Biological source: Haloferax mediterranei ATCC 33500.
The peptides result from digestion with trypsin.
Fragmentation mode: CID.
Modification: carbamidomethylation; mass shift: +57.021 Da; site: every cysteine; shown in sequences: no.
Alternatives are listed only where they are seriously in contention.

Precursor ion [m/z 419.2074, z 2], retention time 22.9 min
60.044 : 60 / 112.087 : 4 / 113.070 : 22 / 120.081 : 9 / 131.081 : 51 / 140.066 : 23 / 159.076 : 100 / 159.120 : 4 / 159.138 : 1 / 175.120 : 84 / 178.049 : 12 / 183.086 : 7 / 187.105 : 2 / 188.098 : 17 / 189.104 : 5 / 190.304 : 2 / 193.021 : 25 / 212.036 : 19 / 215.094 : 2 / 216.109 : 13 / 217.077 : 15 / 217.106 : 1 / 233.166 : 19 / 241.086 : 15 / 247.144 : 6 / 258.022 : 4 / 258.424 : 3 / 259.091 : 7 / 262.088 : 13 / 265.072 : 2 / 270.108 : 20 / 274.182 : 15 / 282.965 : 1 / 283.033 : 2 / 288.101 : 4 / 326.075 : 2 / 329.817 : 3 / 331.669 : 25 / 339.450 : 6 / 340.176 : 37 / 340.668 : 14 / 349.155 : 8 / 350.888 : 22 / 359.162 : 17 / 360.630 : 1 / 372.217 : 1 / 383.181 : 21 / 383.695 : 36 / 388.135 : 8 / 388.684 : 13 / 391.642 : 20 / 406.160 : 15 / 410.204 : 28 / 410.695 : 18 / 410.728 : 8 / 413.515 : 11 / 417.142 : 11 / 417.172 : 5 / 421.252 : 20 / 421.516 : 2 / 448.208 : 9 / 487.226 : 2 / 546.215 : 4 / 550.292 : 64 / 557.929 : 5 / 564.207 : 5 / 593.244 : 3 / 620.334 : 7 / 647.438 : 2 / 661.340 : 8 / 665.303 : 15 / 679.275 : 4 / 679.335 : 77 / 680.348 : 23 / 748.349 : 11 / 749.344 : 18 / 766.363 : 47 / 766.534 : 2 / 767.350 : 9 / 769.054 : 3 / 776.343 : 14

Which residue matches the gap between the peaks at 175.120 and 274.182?
The two peaks differ by 99.062; this matches valine (V), residue mass 99.068.

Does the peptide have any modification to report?
None.

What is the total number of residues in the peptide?
Number of residues: 7.

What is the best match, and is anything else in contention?
ASEEFVR
How sure: 99%

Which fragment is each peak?
y1 175.120; y2 274.182; y3 421.252; y4 550.292; y5 679.335; y5++ 340.176; y6 766.363; y6++ 383.695; b2 159.076; y5-H2O 661.340; y6-H2O 748.349; y6-NH3 749.344; b3-H2O 270.108; b5-H2O 546.215; a2 131.081; prec-H2O++ 410.204; prec-NH3++ 410.695; internal-FV 247.144; internal-EE 259.091; internal-EEF 406.160; S immonium 60.044; R-NH3 immonium 112.087; F immonium 120.081

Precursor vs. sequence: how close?
Since the calculated m/z is 419.2087, the error works out to -3.1 ppm.